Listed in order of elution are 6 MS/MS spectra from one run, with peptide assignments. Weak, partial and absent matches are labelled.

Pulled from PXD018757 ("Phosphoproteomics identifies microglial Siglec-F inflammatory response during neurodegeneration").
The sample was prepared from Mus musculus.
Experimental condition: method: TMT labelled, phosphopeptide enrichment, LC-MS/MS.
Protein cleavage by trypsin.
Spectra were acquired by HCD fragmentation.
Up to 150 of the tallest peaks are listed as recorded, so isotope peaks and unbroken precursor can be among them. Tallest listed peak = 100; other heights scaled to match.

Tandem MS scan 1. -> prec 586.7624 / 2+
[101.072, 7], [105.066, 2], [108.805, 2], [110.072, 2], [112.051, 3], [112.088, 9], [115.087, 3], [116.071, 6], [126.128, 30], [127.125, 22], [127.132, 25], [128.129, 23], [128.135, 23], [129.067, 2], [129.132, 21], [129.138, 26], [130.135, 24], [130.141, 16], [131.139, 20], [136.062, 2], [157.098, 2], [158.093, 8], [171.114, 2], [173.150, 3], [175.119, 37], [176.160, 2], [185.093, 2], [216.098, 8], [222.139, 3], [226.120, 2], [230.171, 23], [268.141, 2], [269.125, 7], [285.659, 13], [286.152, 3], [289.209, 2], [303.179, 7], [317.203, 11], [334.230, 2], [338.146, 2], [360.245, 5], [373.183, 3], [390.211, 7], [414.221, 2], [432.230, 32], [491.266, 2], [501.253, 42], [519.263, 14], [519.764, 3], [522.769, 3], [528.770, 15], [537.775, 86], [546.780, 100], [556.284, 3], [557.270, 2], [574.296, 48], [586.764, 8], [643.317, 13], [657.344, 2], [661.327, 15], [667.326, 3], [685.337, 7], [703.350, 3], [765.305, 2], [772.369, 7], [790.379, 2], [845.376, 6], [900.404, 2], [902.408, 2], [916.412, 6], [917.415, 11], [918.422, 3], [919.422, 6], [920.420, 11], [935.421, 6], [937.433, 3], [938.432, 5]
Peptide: (+229.16)-SDS(+79.97)PSSQR - 99%
Precursor neutral mass: 1171.510 Da
Annotated peaks: 101.072 is Q immonium | 112.088 is R-NH3 immonium | 126.128 is reporter ion | 127.125 is reporter ion | 127.132 is reporter ion | 128.129 is reporter ion | 128.135 is reporter ion | 129.132 is reporter ion | 129.138 is reporter ion | 130.135 is reporter ion | 130.141 is reporter ion | 131.139 is reporter ion | 157.098 is internal-PS-CO | 158.093 is y1-NH3 | 175.119 is y1 | 185.093 is internal-PS | 216.098 is internal-SQ | 230.171 is intact tag | 286.152 is y2-NH3 | 289.209 is a1 | 303.179 is y2 | 317.203 is b1 | 373.183 is y3-NH3 | 390.211 is y3 | 414.221 is b2-H2O | 432.230 is b2 | 501.253 is b3-H3PO4 | 537.775 is precursor-H3PO4 2+ | 556.284 is y5-H2O | 557.270 is y5-NH3 | 574.296 is y5 | 586.764 is precursor 2+ | 643.317 is y6-H3PO4 | 685.337 is b5-H3PO4 | 765.305 is b5-H2O | 772.369 is b6-H3PO4

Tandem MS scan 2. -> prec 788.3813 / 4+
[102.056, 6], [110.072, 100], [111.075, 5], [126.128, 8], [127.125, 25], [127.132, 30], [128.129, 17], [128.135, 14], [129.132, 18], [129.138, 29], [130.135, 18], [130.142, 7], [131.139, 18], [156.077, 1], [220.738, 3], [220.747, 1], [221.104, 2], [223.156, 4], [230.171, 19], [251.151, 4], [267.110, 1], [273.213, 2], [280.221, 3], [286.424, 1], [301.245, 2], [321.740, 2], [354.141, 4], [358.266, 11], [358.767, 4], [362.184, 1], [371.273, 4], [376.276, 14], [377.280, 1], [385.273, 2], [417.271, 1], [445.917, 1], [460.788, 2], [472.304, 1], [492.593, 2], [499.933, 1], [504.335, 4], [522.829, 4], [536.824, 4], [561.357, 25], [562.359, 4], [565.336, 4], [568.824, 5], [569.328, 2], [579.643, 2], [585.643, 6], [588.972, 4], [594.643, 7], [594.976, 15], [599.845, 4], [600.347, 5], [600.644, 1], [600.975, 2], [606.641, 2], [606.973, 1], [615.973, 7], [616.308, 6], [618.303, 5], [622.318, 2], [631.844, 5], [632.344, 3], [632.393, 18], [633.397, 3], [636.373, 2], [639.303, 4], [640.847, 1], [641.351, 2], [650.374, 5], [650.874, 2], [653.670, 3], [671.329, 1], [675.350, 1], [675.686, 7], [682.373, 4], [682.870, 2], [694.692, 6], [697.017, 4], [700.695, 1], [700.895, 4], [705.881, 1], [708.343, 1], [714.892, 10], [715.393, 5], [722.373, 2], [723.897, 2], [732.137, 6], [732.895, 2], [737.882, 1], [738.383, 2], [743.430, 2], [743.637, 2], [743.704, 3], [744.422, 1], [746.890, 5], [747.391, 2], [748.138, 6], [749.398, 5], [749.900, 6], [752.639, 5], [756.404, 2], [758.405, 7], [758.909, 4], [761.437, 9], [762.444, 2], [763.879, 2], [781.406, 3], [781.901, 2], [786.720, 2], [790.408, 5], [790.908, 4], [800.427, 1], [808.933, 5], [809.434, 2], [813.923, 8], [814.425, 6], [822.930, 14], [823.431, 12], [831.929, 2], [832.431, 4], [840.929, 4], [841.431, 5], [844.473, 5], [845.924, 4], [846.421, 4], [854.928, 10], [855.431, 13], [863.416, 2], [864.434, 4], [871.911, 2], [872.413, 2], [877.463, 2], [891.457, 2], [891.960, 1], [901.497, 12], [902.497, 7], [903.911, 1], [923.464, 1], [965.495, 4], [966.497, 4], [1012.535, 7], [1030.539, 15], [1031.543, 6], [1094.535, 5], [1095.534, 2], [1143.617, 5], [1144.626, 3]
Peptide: (+229.16)-K(+229.16)M(+15.99)VSSEGS(+79.97)TESEHLEGM(+15.99)EAGQK(+229.16) - 70% / (+229.16)-K(+229.16)M(+15.99)VSSEGST(+79.97)ESEHLEGM(+15.99)EAGQK(+229.16) - 20% / (+229.16)-K(+229.16)M(+15.99)VSS(+79.97)EGSTESEHLEGM(+15.99)EAGQK(+229.16) - 5%
Localization is not certain.
From protein: Liprin-alpha-2 (Ppfia2, Q8BSS9) | Taxon: Mus musculus | Precursor neutral mass: 3149.496 Da
Annotated peaks under the best match: 102.056 is E immonium | 110.072 is H immonium | 111.075 is H immonium isotope | 126.128 is reporter ion | 127.125 is reporter ion | 127.132 is reporter ion | 128.129 is reporter ion | 128.135 is reporter ion | 129.132 is reporter ion | 129.138 is reporter ion | 130.135 is reporter ion | 130.142 is reporter ion | 131.139 is reporter ion | 230.171 is intact tag | 354.141 is internal-SEH | 358.266 is y1-H2O | 376.276 is y1 | 377.280 is y1 isotope | 417.271 is b3 2+ | 460.788 is b4 2+ | 504.335 is y2 | 561.357 is y3 | 562.359 is y3 isotope | 568.824 is b6 2+ | 569.328 is b6 2+ isotope | 631.844 is b8-H3PO4 2+ | 632.344 is b8-H3PO4 2+ isotope | 632.393 is y4 | 633.397 is y4 isotope | 682.373 is b9-H3PO4 2+ | 682.870 is b9-H3PO4 2+ isotope | 743.430 is y5-H2O | 746.890 is b10-H3PO4 2+ | 747.391 is b10-H3PO4 2+ isotope | 761.437 is y5 | 762.444 is y5 isotope | 763.879 is precursor-H3PO4 4+ | 790.408 is b11-H3PO4 2+ | 790.908 is b11-H3PO4 2+ isotope | 844.473 is y6-CH4SO | 854.928 is b12-H3PO4 2+ | 855.431 is b12-H3PO4 2+ isotope | 901.497 is y7-CH4SO | 902.497 is y7-CH4SO isotope | 903.911 is b12 2+ | 923.464 is b13-H3PO4 2+ | 965.495 is y7 | 966.497 is y7 isotope | 1030.539 is y8-CH4SO | 1031.543 is y8-CH4SO isotope | 1094.535 is y8 | 1095.534 is y8 isotope | 1143.617 is y9-CH4SO | 1144.626 is y9-CH4SO isotope

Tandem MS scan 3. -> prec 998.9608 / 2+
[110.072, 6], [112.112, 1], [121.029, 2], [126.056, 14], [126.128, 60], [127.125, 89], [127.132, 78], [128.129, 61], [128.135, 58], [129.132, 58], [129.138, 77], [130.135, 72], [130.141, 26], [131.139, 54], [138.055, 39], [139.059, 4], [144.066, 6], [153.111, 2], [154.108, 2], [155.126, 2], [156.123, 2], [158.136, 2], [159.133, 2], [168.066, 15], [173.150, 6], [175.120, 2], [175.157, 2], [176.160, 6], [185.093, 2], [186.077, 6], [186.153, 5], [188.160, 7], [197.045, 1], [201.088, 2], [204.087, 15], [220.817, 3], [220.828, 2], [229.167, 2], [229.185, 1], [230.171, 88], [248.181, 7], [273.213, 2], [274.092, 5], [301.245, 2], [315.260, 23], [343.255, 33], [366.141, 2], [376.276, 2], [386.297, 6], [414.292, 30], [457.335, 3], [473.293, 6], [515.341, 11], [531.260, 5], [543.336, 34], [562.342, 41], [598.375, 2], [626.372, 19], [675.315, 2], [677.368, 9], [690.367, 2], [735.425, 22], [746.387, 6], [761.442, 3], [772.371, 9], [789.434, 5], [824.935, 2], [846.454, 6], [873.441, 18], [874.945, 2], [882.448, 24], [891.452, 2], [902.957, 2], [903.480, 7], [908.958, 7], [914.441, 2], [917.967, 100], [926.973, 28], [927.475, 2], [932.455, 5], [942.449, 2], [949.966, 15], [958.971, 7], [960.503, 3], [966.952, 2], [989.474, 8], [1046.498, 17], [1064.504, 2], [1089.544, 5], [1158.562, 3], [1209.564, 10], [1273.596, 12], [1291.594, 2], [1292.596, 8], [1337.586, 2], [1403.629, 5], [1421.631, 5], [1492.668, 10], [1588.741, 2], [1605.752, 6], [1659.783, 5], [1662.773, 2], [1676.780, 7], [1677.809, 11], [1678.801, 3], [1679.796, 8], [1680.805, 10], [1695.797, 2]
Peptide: (+229.16)-LAEM(+15.99)YGGGES(+79.97)DK(+229.16)DA - 99%
From protein: Cadherin-10 (Cdh10, P70408) | Taxon: Mus musculus | Precursor neutral mass: 1995.907 Da
Annotated peaks: 126.128 is reporter ion | 127.125 is reporter ion | 127.132 is reporter ion | 128.129 is reporter ion | 128.135 is reporter ion | 129.132 is reporter ion | 129.138 is reporter ion | 130.135 is reporter ion | 130.141 is reporter ion | 131.139 is reporter ion | 230.171 is intact tag | 315.260 is a1 | 343.255 is b1 | 386.297 is a2 | 414.292 is b2 | 515.341 is a3 | 543.336 is b3 | 562.342 is y3 | 626.372 is b4-CH4SO | 677.368 is y4 | 690.367 is b4 | 746.387 is y5-H3PO4 | 789.434 is b5-CH4SO | 846.454 is b6-CH4SO | 903.480 is b7-CH4SO | 932.455 is y7-H3PO4 | 949.966 is precursor-H3PO4 2+ | 960.503 is b8-CH4SO | 966.952 is precursor-CH4SO 2+ | 989.474 is y8-H3PO4 | 1046.498 is y9-H3PO4 | 1089.544 is b9-CH4SO | 1209.564 is y10-H3PO4 | 1337.586 is b11-H3PO4

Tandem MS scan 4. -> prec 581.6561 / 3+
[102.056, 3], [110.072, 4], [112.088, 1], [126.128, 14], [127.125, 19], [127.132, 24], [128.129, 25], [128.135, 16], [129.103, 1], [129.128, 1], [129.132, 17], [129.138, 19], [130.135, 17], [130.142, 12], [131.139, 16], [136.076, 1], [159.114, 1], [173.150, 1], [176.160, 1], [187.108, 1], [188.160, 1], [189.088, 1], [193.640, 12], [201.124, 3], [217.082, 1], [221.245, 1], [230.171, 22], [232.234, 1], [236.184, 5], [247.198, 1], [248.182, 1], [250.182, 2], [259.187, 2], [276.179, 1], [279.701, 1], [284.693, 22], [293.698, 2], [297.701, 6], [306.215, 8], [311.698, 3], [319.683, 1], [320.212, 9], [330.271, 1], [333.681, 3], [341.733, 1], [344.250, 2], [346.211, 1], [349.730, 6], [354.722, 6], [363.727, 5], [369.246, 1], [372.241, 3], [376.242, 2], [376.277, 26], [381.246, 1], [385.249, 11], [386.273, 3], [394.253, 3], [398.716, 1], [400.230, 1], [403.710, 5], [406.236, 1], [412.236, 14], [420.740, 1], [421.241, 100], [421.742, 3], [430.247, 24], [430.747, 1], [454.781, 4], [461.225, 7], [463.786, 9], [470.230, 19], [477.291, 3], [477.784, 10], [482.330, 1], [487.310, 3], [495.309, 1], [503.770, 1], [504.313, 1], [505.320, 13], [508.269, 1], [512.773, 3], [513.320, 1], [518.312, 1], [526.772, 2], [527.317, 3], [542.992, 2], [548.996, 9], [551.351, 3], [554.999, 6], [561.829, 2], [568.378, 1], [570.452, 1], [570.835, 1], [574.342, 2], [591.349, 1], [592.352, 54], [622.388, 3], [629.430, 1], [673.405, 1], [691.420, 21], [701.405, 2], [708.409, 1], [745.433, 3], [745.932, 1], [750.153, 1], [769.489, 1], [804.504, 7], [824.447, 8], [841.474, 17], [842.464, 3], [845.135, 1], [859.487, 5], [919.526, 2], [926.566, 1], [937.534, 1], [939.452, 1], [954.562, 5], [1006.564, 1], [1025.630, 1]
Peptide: (+229.16)-RLS(+79.97)ASDIVSEK(+229.16) - 99%
From protein: Zinc finger, C3H1-type containing (Zfc3h1, B2RT41) | Taxon: Mus musculus | Precursor neutral mass: 1741.946 Da
Annotated peaks: 102.056 is E immonium | 112.088 is R-NH3 immonium | 126.128 is reporter ion | 127.125 is reporter ion | 127.132 is reporter ion | 128.129 is reporter ion | 128.135 is reporter ion | 129.128 is reporter ion | 129.132 is reporter ion | 129.138 is reporter ion | 130.135 is reporter ion | 130.142 is reporter ion | 131.139 is reporter ion | 159.114 is internal-VS-CO | 187.108 is internal-VS | 189.088 is internal-SE-CO | 193.640 is b1 2+ | 217.082 is internal-SE | 230.171 is intact tag | 250.182 is b2 2+ | 284.693 is b3-H3PO4 2+ | 320.212 is b4-H3PO4 2+ | 333.681 is b3 2+ | 346.211 is y4 2+ | 363.727 is b5-H3PO4 2+ | 376.277 is y1 | 386.273 is b1 | 403.710 is b5-H2O 2+ | 421.241 is b6-H3PO4 2+ | 421.742 is b6-H3PO4 2+ isotope | 461.225 is b6-H2O 2+ | 470.230 is b6 2+ | 477.784 is b7-H3PO4 2+ | 482.330 is b2-NH3 | 487.310 is y2-H2O | 505.320 is y2 | 526.772 is b7 2+ | 527.317 is b8-H3PO4 2+ | 548.996 is precursor-H3PO4 3+ | 568.378 is b3-H3PO4 | 570.835 is b9-H3PO4 2+ | 574.342 is y3-H2O | 592.352 is y3 | 673.405 is y4-H2O | 691.420 is y4 | 804.504 is y5 | 841.474 is b6-H3PO4 | 919.526 is y6 | 939.452 is b6 | 954.562 is b7-H3PO4 | 1006.564 is y7

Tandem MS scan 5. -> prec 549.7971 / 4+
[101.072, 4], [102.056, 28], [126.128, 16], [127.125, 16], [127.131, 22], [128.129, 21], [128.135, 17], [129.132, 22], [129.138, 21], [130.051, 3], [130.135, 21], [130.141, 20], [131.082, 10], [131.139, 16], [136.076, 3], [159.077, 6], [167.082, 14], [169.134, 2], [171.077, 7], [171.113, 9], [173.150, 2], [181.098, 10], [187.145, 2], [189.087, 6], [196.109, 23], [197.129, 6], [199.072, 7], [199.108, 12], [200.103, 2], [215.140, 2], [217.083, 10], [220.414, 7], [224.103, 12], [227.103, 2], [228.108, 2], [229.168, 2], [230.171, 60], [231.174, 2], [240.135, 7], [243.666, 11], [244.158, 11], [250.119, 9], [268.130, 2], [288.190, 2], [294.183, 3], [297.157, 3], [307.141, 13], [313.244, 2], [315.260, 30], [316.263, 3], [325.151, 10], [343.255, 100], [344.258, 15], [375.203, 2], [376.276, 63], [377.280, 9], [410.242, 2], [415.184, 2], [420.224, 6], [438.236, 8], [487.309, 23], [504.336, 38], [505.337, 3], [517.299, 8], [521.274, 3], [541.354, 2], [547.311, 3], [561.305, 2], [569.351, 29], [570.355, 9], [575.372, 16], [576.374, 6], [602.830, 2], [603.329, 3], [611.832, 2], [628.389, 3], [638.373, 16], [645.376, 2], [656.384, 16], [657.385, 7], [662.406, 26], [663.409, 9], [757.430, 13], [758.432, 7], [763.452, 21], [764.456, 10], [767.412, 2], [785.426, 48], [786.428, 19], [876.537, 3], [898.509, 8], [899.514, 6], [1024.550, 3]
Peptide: (+229.16)-IPESELGS(+79.97)PTLTSAQK(+229.16) - 95%
From protein: Tetratricopeptide repeat, ankyrin repeat and coiled-coil containing 2 (Tanc2, A0A140LJD2) | Taxon: Mus musculus | Precursor neutral mass: 2195.159 Da
Annotated peaks: 101.072 is Q immonium | 102.056 is E immonium | 126.128 is reporter ion | 127.125 is reporter ion | 127.131 is reporter ion | 128.129 is reporter ion | 128.135 is reporter ion | 129.132 is reporter ion | 129.138 is reporter ion | 130.135 is reporter ion | 130.141 is reporter ion | 131.082 is internal-SA-CO | 131.139 is reporter ion | 159.077 is internal-SA | 171.077 is internal-TS-H2O | 171.113 is internal-LG | 181.098 is internal-PT-H2O | 187.145 is internal-TL-CO | 189.087 is internal-TS | 197.129 is internal-TL-H2O | 199.072 is internal-ES-H2O | 199.108 is internal-PT | 200.103 is internal-AQ | 215.140 is internal-TL | 217.083 is internal-ES | 227.103 is internal-PE | 230.171 is intact tag | 231.174 is intact tag isotope | 244.158 is y2-NH3 2+ | 288.190 is y3 2+ | 315.260 is a1 | 316.263 is a1 isotope | 343.255 is b1 | 344.258 is b1 isotope | 376.276 is y1 | 377.280 is y1 isotope | 487.309 is y2-NH3 | 504.336 is y2 | 505.337 is y2 isotope | 541.354 is a3 | 569.351 is b3 | 570.355 is b3 isotope | 575.372 is y3 | 576.374 is y3 isotope | 628.389 is a4 | 638.373 is b4-H2O | 645.376 is y4-NH3 | 656.384 is b4 | 657.385 is b4 isotope | 662.406 is y4 | 663.409 is y4 isotope | 757.430 is a5 | 758.432 is a5 isotope | 763.452 is y5 | 764.456 is y5 isotope | 767.412 is b5-H2O | 785.426 is b5 | 786.428 is b5 isotope | 876.537 is y6 | 898.509 is b6 | 899.514 is b6 isotope | 1024.550 is b8-H3PO4

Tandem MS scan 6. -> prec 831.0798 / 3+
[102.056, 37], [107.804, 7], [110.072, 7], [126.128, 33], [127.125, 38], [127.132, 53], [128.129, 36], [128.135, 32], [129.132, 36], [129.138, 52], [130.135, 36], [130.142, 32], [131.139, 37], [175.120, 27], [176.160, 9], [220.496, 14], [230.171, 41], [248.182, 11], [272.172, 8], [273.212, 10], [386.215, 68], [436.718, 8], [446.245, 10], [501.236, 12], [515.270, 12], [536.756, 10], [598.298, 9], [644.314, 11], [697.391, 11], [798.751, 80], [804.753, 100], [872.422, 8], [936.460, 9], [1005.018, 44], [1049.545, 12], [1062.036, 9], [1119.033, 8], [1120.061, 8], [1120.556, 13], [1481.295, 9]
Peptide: (+229.16)-SES(+79.97)EVEEAAAIIAQRPDNPR - 85% / (+229.16)-S(+79.97)ESEVEEAAAIIAQRPDNPR - 5%
Localization is not certain.
From protein: Drebrin (Dbn1, Q9QXS6) | Taxon: Mus musculus | Precursor neutral mass: 2490.218 Da
Annotated peaks under the best match: 102.056 is E immonium | 126.128 is reporter ion | 127.125 is reporter ion | 127.132 is reporter ion | 128.129 is reporter ion | 128.135 is reporter ion | 129.132 is reporter ion | 129.138 is reporter ion | 130.135 is reporter ion | 130.142 is reporter ion | 131.139 is reporter ion | 175.120 is y1 | 230.171 is intact tag | 272.172 is y2 | 386.215 is y3 | 446.245 is b2 | 501.236 is y4 | 515.270 is b3-H3PO4 | 598.298 is y5 | 644.314 is b4-H3PO4 | 872.422 is b6-H3PO4 | 936.460 is y8-NH3 | 1049.545 is y9-NH3